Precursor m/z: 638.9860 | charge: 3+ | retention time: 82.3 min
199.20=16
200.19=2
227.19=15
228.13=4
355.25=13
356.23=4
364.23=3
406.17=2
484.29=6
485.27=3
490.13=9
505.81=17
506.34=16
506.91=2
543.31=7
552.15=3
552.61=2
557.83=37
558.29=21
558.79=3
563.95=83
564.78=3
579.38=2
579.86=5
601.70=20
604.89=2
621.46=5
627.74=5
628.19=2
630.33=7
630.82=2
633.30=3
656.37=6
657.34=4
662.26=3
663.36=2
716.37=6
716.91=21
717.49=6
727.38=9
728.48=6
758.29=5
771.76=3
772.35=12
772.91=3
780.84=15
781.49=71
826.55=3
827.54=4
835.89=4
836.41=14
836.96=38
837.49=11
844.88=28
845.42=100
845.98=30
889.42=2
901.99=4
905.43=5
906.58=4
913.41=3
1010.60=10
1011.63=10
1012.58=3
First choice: LLQEC(+57.02)NFPSVAIHAGMK
Assignment confidence: 0.99
Alternatives: none close
Mods: carbamidomethylation on C5 | Molecular formula: C84H135N23O24S2 | Error: -6.8 ppm | Protein match: RNA helicase (AB1Y20_005435, A0AB34J456) | Position in protein: 300-316 | Species: Prymnesium parvum
Labelled peaks:
ion	m/z
y4	406.17
y5 +H	543.31
y6 +I	656.37
y7 +A	727.38
y7(2+)	364.23
y8 +V	826.55
y9 +S	913.41
y10 +P	1010.60
y10(2+)	505.81
y11(2+) +F	579.38
y13(2+) +C(+57.02)N	716.37
y14(2+) +E	780.84
y15(2+) +Q	844.88
y15(3+)	563.95
y16(3+) +L	601.70
b2 +LL	227.19
b3 +Q	355.25
b4 +E	484.29
b6 +C(+57.02)N	758.29
b7 +F	905.43
b11(2+)	630.33
a2	199.20
y14-NH3(2+) or y14-H2O(2+)	772.35
b3+i	356.23

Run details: Sample source (organism): Prymnesium parvum. Sample conditions: strain: 12B1; material: lyophilized cell pellet; extract: tryptic peptides (urea/SDS lysate). Proteins were proteolysed with trypsin. Acquisition: CID on Orbitrap Fusion. Fragment m/z values are accurate only to about 0.5.